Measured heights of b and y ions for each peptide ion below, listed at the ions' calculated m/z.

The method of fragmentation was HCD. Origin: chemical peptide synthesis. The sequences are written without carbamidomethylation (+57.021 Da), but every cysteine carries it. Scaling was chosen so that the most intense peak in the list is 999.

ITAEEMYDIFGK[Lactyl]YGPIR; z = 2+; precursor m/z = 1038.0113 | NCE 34
1009.547 / 999 = y8;
862.478 / 747 = y7;
175.119 / 726 = y1;
1400.721 / 670 = y11;
605.341 / 614 = y5;
1122.631 / 613 = y9;
1237.658 / 563 = y10;
442.277 / 482 = y4;
215.139 / 310 = b2;
288.203 / 287 = y2;
1531.761 / 287 = y12;
385.256 / 208 = y3;
415.219 / 162 = b4;
544.261 / 130 = b5

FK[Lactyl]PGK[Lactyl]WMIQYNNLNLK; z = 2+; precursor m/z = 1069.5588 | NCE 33
1006.532 / 999 = y8;
1119.616 / 888 = y9;
1436.735 / 884 = y11;
715.410 / 801 = y6;
348.192 / 796 = b2;
878.473 / 748 = y7;
374.240 / 695 = y3;
1250.656 / 612 = y10;
147.113 / 554 = y1;
487.324 / 430 = y4;
601.367 / 409 = y5;
260.197 / 300 = y2

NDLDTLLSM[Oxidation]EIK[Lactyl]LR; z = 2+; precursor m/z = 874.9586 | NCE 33
230.077 / 999 = b2;
964.513 / 830 = y7;
343.161 / 781 = b3;
1077.597 / 661 = y8;
175.119 / 633 = y1;
488.319 / 437 = y3;
601.403 / 400 = y4;
1190.681 / 334 = y9;
730.446 / 307 = y5;
288.203 / 294 = y2;
458.188 / 262 = b4;
559.236 / 230 = b5;
1406.756 / 210 = y11;
1291.729 / 207 = y10;
877.481 / 178 = y6;
672.320 / 119 = b6;
872.436 / 60 = b8

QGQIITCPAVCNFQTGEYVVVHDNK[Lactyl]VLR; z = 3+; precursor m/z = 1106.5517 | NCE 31
314.146 / 999 = b3;
427.230 / 641 = b4;
953.516 / 573 = y7;
175.119 / 299 = y1;
477.262 / 282 = y7^2;
1052.585 / 281 = y8;
1151.653 / 277 = y9;
186.087 / 213 = b2;
701.430 / 196 = y5;
816.457 / 188 = y6;
540.314 / 156 = b5;
641.362 / 138 = b6;
1413.785 / 119 = y11;
707.396 / 113 = y11^2;
526.796 / 105 = y8^2;
288.203 / 101 = y2;
800.428 / 93 = y13^2;
1828.955 / 87 = y15;
850.952 / 79 = y14^2;
1045.537 / 74 = y17^2;
1125.552 / 61 = y18^2;
914.981 / 59 = y15^2;
576.330 / 55 = y9^2;
387.271 / 52 = y3;
1599.849 / 46 = y13;
1700.897 / 30 = y14;
988.515 / 24 = y16^2;
1342.624 / 21 = b12;
1259.131 / 18 = y21^2;
969.482 / 17 = b9;
1068.551 / 16 = b10;
1542.828 / 13 = y12;
625.864 / 13 = y10^2

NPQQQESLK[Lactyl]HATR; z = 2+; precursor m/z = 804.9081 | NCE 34
1013.537 / 999 = y8;
1269.655 / 911 = y10;
175.119 / 875 = y1;
1141.596 / 866 = y9;
884.495 / 786 = y7;
484.263 / 656 = y4;
347.204 / 567 = y3;
684.379 / 519 = y5;
340.162 / 481 = b3;
747.887 / 425 = y12^2;
1397.713 / 322 = y11;
797.463 / 230 = y6;
468.220 / 182 = b4;
212.103 / 147 = b2;
276.167 / 143 = y2;
1125.553 / 133 = b9;
699.360 / 69 = y11^2

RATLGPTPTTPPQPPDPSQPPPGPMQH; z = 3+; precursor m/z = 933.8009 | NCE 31
741.346 / 999 = y14^2;
860.408 / 776 = y8;
1318.711 / 738 = b13;
996.547 / 545 = b10;
156.077 / 521 = y1;
902.428 / 446 = y17^2;
666.303 / 265 = y6;
763.356 / 254 = y7;
430.708 / 254 = y8^2;
895.500 / 159 = b9;
697.399 / 155 = b7;
1481.684 / 150 = y14;
1172.552 / 145 = y11;
382.181 / 132 = y7^2;
538.253 / 112 = y10^2;
442.277 / 104 = b4;
1627.844 / 91 = b16;
284.135 / 87 = y2;
692.819 / 70 = y13^2;
1706.796 / 64 = y16;
569.250 / 50 = y5;
512.229 / 50 = y4;
1075.499 / 48 = y10;
1190.653 / 41 = b12;
906.468 / 30 = b18^2;
1102.526 / 27 = y21^2;
988.467 / 26 = y9;
1067.550 / 23 = b21^2;
794.452 / 22 = b8;
596.352 / 18 = b6;
1116.076 / 15 = b22^2;
1286.629 / 11 = y25^2;
1287.579 / 7 = y12

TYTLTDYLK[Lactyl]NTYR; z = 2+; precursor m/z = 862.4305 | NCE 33
265.118 / 999 = b2;
175.119 / 623 = y1;
366.166 / 537 = b3;
753.389 / 499 = y5;
1029.536 / 362 = y7;
553.273 / 351 = y4;
1144.563 / 296 = y8;
866.473 / 295 = y6;
1245.611 / 245 = y9;
338.182 / 193 = y2;
439.230 / 131 = y3;
1459.743 / 86 = y11

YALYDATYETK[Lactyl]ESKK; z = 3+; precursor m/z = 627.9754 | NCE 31
235.108 / 999 = b2;
628.822 / 403 = y10^2;
767.867 / 368 = y12^2;
1084.552 / 343 = y8;
792.446 / 334 = y6;
921.489 / 334 = y7;
824.409 / 309 = y13^2;
686.336 / 276 = y11^2;
1371.664 / 223 = y11;
147.113 / 197 = y1;
1185.600 / 189 = y9;
859.928 / 145 = y14^2;
491.282 / 131 = y4;
1256.637 / 128 = y10;
348.192 / 125 = b3;
593.304 / 120 = y9^2;
362.240 / 111 = y3;
542.780 / 97 = y8^2;
691.398 / 87 = y5;
804.359 / 59 = b13^2;
275.208 / 47 = y2;
798.367 / 41 = b7;
511.255 / 33 = b4;
1534.727 / 28 = y12;
461.248 / 26 = y7^2;
346.203 / 19 = y5^2;
626.282 / 19 = b5;
396.727 / 13 = y6^2;
961.430 / 2 = b8

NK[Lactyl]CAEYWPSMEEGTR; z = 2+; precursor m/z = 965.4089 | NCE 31
906.399 / 999 = y8;
315.166 / 628 = b2;
1092.478 / 371 = y9;
1255.541 / 272 = y10;
1455.621 / 142 = y12;
1384.584 / 113 = y11;
333.188 / 110 = y3;
175.119 / 103 = y1;
462.231 / 103 = y4;
591.273 / 79 = y5;
809.346 / 77 = y7;
722.314 / 38 = y6;
276.167 / 15 = y2;
604.756 / 3 = b9^2;
546.743 / 3 = y9^2;
827.829 / 1 = b13^2

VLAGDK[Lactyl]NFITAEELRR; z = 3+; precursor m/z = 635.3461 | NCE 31
846.439 / 999 = y14^2;
810.921 / 328 = y13^2;
213.160 / 316 = b2;
724.896 / 291 = y11^2;
782.410 / 122 = y12^2;
175.119 / 106 = y1;
624.838 / 93 = y10^2;
902.981 / 92 = y15^2;
494.283 / 40 = y8^2;
284.197 / 38 = b3;
567.817 / 31 = y9^2;
573.347 / 28 = y4;
444.304 / 24 = y3;
437.741 / 22 = y7^2;
341.218 / 18 = b4;
773.426 / 17 = y6;
874.474 / 12 = y7;
387.217 / 12 = y6^2;
987.558 / 11 = y8;
456.245 / 10 = b5;
222.656 / 4 = y3^2;
287.177 / 4 = y4^2;
770.404 / 4 = b7;
331.220 / 3 = y2;
566.306 / 2 = b10^2;
601.824 / 2 = b11^2;
351.698 / 1 = y5^2

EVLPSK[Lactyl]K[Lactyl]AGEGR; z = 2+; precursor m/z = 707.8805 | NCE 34
1073.559 / 999 = y9;
537.283 / 601 = y9^2;
175.119 / 416 = y1;
229.118 / 405 = b2;
976.506 / 243 = y8;
489.242 / 158 = y5;
689.358 / 140 = y6;
593.825 / 117 = y10^2;
889.474 / 108 = y7;
418.204 / 102 = y4;
1186.643 / 95 = y10;
232.140 / 79 = y2;
643.359 / 75 = y11^2;
445.241 / 42 = y7^2;
342.202 / 37 = b3;
488.757 / 31 = y8^2